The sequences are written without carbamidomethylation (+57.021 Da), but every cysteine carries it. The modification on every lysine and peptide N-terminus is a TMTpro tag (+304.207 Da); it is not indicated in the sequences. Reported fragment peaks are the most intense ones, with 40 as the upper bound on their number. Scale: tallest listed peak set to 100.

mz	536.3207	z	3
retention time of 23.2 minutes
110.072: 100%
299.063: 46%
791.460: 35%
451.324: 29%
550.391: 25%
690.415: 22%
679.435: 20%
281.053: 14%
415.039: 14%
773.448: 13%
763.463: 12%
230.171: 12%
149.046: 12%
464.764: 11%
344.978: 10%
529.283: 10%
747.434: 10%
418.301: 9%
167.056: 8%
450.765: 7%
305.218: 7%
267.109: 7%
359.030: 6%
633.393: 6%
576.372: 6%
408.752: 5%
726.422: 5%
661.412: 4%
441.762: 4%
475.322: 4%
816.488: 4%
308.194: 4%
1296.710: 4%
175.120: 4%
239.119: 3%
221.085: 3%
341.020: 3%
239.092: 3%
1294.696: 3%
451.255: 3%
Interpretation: LGTGGTHEVK
Probability: 99%
Next best: none in contention
Modified residues: only the fixed ones
Theoretical neutral mass: 1605.9336 Da
Precursor error: +4.2 ppm
Matched intensity: 65%
Cleavages seen: 9 of 9
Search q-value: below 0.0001
Precursor neutral mass: 1605.940 Da
Order taken from the database: none
What each peak is:
  451.324 y1
  550.391 y2
  679.435 y3
  816.488 y4
  408.752 y4^2
  418.301 b1
  475.322 b2
  576.372 b3
  633.393 b4
  690.415 b5
  791.460 b6
  464.764 b7^2
  529.283 b8^2
  450.765 y5-17^2
  773.448 b6-18
  763.463 a6
  267.109 internal-HE
  110.072 Imm-H
  305.218 intact tag

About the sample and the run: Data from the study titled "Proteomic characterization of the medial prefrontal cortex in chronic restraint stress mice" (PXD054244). The sample originates from Mus musculus. Sample conditions: material: medial prefrontal cortex. Protease: trypsin. Analysis was carried out on Orbitrap Fusion Lumos.